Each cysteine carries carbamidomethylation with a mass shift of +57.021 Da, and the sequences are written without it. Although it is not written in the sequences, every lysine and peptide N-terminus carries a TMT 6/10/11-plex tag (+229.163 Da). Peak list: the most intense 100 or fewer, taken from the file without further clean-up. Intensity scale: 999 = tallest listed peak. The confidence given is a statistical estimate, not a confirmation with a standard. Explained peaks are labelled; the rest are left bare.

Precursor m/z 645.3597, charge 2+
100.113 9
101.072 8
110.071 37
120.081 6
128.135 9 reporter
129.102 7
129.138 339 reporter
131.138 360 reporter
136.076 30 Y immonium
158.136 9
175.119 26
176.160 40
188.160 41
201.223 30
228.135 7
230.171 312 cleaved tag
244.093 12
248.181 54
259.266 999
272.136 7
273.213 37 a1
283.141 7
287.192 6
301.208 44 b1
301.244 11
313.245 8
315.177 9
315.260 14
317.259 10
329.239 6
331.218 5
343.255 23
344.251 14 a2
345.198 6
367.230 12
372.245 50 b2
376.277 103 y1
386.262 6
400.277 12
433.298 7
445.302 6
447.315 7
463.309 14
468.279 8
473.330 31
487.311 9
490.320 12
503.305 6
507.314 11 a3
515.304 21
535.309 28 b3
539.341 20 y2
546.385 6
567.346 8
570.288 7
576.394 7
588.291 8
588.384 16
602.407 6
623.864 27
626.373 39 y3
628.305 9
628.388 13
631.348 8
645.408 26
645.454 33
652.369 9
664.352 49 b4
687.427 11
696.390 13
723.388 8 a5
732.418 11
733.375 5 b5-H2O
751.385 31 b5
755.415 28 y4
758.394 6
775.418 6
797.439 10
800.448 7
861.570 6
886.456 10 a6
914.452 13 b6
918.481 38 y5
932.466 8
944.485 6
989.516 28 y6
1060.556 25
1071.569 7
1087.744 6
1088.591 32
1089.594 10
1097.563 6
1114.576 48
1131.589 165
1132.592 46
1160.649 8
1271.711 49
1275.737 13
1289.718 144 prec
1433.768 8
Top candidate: AAYESYK
Assignment confidence: 99%
PTMs: only the fixed ones
Monoisotopic mass: 1288.7069 Da
Error: -1.6 ppm
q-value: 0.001
Cleavage: one end was not made by the enzyme
Residues whose order the peaks leave open: none

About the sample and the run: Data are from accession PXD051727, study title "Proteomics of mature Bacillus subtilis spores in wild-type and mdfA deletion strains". Species: Bacillus subtilis PY79. Sample details: strain: PY79; material: mature spores; extract: high pH reversed-phase peptide fraction; fraction: 3. The sample was digested using trypsin. Instrument of acquisition: Orbitrap Fusion.